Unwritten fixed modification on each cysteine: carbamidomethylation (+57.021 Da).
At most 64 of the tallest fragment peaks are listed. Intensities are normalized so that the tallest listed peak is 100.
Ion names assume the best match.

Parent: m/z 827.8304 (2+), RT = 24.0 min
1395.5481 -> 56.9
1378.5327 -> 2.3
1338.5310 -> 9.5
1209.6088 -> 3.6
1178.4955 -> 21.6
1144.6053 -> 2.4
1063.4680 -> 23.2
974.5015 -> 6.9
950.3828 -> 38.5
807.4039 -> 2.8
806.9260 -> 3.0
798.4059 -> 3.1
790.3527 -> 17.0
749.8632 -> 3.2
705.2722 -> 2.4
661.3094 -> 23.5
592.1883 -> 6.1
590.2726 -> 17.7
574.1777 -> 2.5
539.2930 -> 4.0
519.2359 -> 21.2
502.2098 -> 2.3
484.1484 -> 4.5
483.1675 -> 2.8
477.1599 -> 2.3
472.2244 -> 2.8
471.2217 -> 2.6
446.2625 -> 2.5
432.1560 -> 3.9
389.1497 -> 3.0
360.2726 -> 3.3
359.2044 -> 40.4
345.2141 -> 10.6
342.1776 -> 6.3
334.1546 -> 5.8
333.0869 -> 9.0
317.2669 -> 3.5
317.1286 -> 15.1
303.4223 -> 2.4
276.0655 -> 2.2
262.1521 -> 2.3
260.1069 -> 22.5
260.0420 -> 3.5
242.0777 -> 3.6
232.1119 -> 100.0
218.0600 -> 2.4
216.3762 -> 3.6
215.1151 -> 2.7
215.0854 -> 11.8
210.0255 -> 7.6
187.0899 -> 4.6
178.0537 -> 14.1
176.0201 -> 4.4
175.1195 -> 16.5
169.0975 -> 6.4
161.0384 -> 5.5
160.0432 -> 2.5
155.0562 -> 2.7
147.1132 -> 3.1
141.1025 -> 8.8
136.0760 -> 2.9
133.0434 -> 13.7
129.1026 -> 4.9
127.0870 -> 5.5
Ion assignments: y1 +R = 175.1195, y2 +S = 262.1521, y3 +P = 359.2044, y4 +C = 519.2359, y5 +A = 590.2726, y6 +A = 661.3094, y7 +E = 790.3527, y8 +C = 950.3828, y9 +L = 1063.4680, y10 +D = 1178.4955, y11 +C = 1338.5310, y12 +G = 1395.5481, b2 +CV = 260.1069, b3 +G = 317.1286, b4 +C = 477.1599, b5 +D = 592.1883, b6 +L = 705.2722, y3-NH3 = 342.1776, y4-NH3 = 502.2098, y12-NH3 = 1378.5327, b5-H2O = 574.1777, a1 = 133.0434, a2 = 232.1119, int GC = 218.0600, int CD = 276.0655, int GCD = 333.0869, int CDL = 389.1497, int VGCD = 432.1560
Suggested sequence: CVGCDLCEAACPSR
Confidence in the match: 0.99
Modified residues: only the fixed ones
Formula: C62H103N21O24S4
Calculated mass: 1653.6368 Da
Precursor mass error: +5.7 ppm
Matched intensity: 74%
Backbone bonds with an ion: 12 of 13
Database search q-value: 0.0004
From protein: NADH-quinone oxidoreductase subunit I (nuoI, A0A0S4KNZ8)
Protein positions: 66-79
Order not shown by the fragments: C1-V2

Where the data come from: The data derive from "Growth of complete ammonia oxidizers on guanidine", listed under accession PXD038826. The sample was prepared from Candidatus Nitrospira inopinata. Peptides were generated by digestion with trypsin. Measured on Q Exactive HF (HCD).